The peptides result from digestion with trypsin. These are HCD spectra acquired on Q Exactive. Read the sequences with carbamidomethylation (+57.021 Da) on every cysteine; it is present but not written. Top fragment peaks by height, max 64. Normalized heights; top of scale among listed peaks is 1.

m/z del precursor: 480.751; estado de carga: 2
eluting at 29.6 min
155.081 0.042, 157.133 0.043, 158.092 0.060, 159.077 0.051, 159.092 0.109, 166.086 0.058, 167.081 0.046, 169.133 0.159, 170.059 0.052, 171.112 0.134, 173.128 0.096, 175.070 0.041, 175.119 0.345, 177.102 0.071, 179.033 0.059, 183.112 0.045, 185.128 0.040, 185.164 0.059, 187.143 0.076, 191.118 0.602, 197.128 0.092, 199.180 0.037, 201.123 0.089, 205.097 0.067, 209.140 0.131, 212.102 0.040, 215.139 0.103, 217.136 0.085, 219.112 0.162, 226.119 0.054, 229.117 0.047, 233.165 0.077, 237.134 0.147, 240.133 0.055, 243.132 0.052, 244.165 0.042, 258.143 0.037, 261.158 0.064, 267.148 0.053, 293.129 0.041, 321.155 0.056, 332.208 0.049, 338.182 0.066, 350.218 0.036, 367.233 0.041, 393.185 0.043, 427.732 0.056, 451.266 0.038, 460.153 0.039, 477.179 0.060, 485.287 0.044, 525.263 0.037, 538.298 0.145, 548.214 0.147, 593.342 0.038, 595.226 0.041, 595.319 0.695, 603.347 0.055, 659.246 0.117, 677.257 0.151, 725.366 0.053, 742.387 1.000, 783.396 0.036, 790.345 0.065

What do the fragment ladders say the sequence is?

The uncharged mass of the precursor at m/z 480.751 (2+) is 959.487 Da.

y fragments, read from the C-terminus, starting with one water and one proton (19.018):
y1 175.119: +156.101 = R
y2 338.182: +163.063 = Y
y3 451.266: +113.084 = L/I
y4 538.298: +87.032 = S
y5 595.319: +57.021 = G
y6 742.387: +147.068 = F
From the last y ion to the intact peptide (MH+): 218.11 = a gap, perhaps A + F

Putting the steps together: [218.11]FGSLYR. This is not a full sequence. I and L are not distinguished.

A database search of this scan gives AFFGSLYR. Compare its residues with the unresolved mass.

The gap of 218.11 is AF, calculated 218.106.
Calculated mass 959.487 Da; observed 959.487 Da.

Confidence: firm, 99%
Fragment assignments: y1-NH3 158.092; int(SL-CO) 173.128; y1 175.119; int(FG-CO) 177.102; int(SL-H2O) 183.112; a2 191.118; int(SL) 201.123; int(FG) 205.097; b2 219.112; int(GSL-H2O) 240.133; int(GSL) 258.143; y2-NH3 321.155; y2 338.182; y3 451.266; y4 538.298; y5 595.319; y6-NH3 725.366; y6 742.387